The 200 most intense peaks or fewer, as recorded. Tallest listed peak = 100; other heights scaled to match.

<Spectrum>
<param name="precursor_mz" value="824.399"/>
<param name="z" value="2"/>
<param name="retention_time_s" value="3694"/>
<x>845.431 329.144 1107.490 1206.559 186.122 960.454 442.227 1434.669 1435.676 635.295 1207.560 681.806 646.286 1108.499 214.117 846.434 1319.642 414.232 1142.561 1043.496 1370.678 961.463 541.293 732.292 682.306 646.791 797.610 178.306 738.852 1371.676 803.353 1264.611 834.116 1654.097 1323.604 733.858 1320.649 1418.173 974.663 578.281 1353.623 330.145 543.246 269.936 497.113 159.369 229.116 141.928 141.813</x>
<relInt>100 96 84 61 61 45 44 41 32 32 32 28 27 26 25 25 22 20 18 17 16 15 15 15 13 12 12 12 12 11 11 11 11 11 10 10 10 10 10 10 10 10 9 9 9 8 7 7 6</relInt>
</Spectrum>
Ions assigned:
635.295  y7
845.431  y9 +PL
960.454  y10 +D
1107.490  y11 +M[Oxidation]
1206.559  y12 +V
1319.642  y13 +I
1434.669  y14 +D
214.117  b2 +[Carbamidomethyl]-GV
329.144  b3 +D
442.227  b4 +I
541.293  b5 +V
803.353  b7 +M[Oxidation]D
1043.496  y11-CH4SO
1142.561  y12-CH4SO
1370.678  y14-CH4SO
186.122  a2
414.232  a4
229.116  int. DI
330.145  b3 iso1
846.434  y9 iso1
961.463  y10 iso1
1108.499  y11 iso1
1207.560  y12 iso1
1320.649  y13 iso1
1371.676  y14-CH4SO iso1
1435.676  y14 iso1
Hits:
* [Carbamidomethyl]-GVDIVM[Oxidation]DPLGGSDTAK - 60%
Neutral mass: 1646.783 Da

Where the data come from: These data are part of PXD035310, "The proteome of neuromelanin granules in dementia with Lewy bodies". Taxonomy: Homo sapiens. The proteins underwent trypsin digestion. For these measurements the instrument was Orbitrap Fusion Lumos and fragmentation was done by HCD.